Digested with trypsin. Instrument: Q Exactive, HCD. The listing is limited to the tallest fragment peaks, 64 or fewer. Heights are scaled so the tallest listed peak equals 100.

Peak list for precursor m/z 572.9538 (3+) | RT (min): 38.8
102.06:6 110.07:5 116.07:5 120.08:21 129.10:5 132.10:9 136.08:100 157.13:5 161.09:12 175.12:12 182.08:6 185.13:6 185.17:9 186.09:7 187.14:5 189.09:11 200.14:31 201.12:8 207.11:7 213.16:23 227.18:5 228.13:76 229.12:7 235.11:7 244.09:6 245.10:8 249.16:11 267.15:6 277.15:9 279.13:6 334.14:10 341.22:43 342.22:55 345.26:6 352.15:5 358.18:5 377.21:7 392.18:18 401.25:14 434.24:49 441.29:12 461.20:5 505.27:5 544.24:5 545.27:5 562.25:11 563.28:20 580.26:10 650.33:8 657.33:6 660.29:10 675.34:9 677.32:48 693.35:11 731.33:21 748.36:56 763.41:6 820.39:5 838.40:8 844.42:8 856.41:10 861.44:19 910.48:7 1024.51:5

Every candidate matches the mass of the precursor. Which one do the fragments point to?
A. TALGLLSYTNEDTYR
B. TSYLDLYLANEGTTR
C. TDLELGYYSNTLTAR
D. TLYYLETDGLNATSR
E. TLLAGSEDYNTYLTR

The peptide is TSYLDLYLANEGTTR (B). For the b and y ions, the match counts are 1 for A, 13 for B, 1 for C, 2 for D and 1 for E.

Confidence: almost certain
Marked peaks: 102.06 [immonium E], 136.08 [immonium Y], 157.13 [LA-28 internal], 161.09 [a2], 175.12 [y1], 185.13 [LA internal], 186.09 [AN internal], 189.09 [b2], 201.12 [LD-28 internal], 229.12 [LD internal], 244.09 [NE internal], 249.16 [YL-28 internal], 277.15 [YL internal], 334.14 [b3-18], 352.15 [b3], 377.21 [y3], 392.18 [YLD internal], 434.24 [y4], 505.27 [YLDL internal], 545.27 [y5-18], 562.25 [b5-18], 563.28 [y5], 580.26 [b5], 660.29 [y6-17], 675.34 [b6-18], 677.32 [y6], 693.35 [b6], 731.33 [y7-17], 748.36 [y7], 838.40 [b7-18], 844.42 [y8-17], 856.41 [b7], 861.44 [y8], 1024.51 [y9]